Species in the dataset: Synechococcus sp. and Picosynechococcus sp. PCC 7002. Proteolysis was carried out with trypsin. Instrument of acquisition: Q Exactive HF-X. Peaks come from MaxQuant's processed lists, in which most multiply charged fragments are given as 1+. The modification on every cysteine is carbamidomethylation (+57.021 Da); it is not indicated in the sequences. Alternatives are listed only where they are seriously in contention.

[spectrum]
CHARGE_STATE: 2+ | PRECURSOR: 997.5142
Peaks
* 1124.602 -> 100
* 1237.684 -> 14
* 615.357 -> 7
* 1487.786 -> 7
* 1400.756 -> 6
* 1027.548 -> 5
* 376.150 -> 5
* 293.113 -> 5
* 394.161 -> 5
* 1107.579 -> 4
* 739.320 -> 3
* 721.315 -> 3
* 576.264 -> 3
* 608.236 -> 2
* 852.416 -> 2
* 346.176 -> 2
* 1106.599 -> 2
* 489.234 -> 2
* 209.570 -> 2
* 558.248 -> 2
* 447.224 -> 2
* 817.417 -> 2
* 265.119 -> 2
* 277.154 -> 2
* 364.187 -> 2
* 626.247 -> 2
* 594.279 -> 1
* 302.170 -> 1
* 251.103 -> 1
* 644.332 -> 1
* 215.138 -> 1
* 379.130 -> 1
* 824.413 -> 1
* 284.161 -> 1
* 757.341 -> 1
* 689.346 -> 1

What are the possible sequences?
YETLSYLPPLSDQQIAR [99%]

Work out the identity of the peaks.
mz,ion
1124.60,y10
1237.68,y11
615.36,y5
1487.79,y13
1400.76,y12
1027.55,y9
376.15,b3-H2O
293.11,b2
394.16,b3
1107.58,y10-NH3
739.32,b6-H2O
576.26,b5-H2O
852.42,b7-H2O
346.18,int LSY-H2O
1106.60,y10-H2O
489.23,b4-H2O
817.42,y7
265.12,a2
277.15,int YL
364.19,int LSY
594.28,b5
302.17,int TLS
251.10,int SY
215.14,int TL
284.16,int TLS-H2O
757.34,b6

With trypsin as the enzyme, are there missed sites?
No site was missed.

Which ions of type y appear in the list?
y5, y7, y9, y10, y11, y12 and y13.

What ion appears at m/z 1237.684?
m/z 1237.684 is labelled y11, which refers to the last 11 residues (LPPLSDQQIAR), charge 1+.

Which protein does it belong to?
Ribulose bisphosphate carboxylase small subunit (cbbS, Q44178, Picosynechococcus sp.), residues 10 to 26.